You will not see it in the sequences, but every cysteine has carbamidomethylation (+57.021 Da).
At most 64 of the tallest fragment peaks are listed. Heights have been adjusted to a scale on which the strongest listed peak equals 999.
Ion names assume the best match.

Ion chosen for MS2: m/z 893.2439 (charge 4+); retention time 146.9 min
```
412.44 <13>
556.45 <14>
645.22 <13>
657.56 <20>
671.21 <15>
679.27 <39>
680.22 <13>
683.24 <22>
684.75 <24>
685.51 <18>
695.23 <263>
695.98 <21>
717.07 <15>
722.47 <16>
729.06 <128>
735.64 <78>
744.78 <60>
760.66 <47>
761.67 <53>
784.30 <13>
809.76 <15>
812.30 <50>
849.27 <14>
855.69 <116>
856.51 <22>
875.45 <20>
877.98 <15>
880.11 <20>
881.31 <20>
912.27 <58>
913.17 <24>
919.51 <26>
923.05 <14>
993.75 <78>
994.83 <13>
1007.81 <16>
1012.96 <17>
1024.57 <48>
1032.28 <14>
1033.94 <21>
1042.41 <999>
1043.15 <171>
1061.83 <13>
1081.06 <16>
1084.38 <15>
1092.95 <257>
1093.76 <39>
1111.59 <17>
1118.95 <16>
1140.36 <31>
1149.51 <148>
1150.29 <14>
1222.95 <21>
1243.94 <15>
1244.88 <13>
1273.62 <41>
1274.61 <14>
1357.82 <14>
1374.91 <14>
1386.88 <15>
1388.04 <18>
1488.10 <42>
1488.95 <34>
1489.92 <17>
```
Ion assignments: 695.23: y(20) 3+, 729.06: y(21) 3+, 761.67: y(15) 2+, 855.69: y(17) 2+, 912.27: y(18) 2+, 993.75: y(19) 2+, 1042.41: y(20) 2+, 1092.95: y(21) 2+, 1149.51: y(22) 2+, 1222.95: y(23) 2+, 1273.62: b(12), 1274.61: b(12) iso1, 1488.10: b(14), 1488.95: b(14) iso1
Suggested sequence: AKGLLSIIDNTFLTPYLSTPLAEGADIVLHSATK (0.90)
Mods: none
Chemical formula: C163H265N39O50
Calculated monoisotopic mass: 3568.9393 Da
Explained intensity: 64%
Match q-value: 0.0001
Protein: homocysteine desulfhydrase (NWMN_0351, A0A0H3KEB2)
Residues: 160-193
Protein's organism: Staphylococcus aureus
Residues whose order the peaks leave open: A1-T11, S18-T19, P20-K34

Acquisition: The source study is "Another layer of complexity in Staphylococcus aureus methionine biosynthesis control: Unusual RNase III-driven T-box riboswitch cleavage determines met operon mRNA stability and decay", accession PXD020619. Taxon: Staphylococcus aureus subsp. aureus str. Newman. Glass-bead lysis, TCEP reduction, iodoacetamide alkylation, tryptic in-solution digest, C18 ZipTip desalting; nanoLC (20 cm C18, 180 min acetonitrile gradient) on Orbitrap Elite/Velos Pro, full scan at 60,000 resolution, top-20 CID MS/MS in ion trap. Protease used: trypsin. The experiment used CID for fragmentation. Fragment m/z values are accurate only to about 0.5.